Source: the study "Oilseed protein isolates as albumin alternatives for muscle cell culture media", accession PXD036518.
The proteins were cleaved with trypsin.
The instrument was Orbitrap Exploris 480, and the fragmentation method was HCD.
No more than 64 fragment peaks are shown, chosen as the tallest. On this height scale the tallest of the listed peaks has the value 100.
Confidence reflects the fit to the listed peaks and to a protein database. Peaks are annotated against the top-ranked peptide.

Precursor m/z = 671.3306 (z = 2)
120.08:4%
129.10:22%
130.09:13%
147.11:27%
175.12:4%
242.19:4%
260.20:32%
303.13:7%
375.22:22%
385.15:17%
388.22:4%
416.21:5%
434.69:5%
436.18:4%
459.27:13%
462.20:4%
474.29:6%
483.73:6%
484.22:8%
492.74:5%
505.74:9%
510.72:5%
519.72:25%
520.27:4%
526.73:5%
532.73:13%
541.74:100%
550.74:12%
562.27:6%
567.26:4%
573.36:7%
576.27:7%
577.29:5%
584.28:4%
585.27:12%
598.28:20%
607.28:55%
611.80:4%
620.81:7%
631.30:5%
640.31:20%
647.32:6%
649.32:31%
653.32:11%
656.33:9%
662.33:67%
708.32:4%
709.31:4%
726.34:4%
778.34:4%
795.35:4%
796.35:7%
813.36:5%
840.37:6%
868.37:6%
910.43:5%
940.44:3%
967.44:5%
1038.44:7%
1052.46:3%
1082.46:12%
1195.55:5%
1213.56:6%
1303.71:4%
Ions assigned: [(662.33, "parent-H2O^2"), (260.20, "y(2)"), (147.11, "y(1)"), (129.10, "y(1)-H2O"), (375.22, "y(3)"), (130.09, "y(1)-NH3"), (1082.46, "b(10)"), (303.13, "b(3)"), (620.81, "y(11)^2"), (573.36, "y(5)"), (474.29, "y(4)"), (840.37, "a(8)"), (868.37, "b(8)"), (813.36, "y(7)"), (577.29, "y(10)^2"), (967.44, "b(9)"), (416.21, "b(4)"), (1195.55, "b(11)"), (242.19, "y(2)-H2O"), (520.27, "y(9)^2"), (708.32, "y(6)-H2O"), (388.22, "a(4)"), (611.80, "y(11)-H2O^2"), (726.34, "y(6)"), (795.35, "y(7)-H2O"), (709.31, "y(6)-NH3")]
Potential peptides:
1. TSNILSDVVDLK plus a calcium ion in place of two protons (+37.947 Da), site not determined (strong)
Species: Glycine max; Measured neutral mass: 1340.647 Da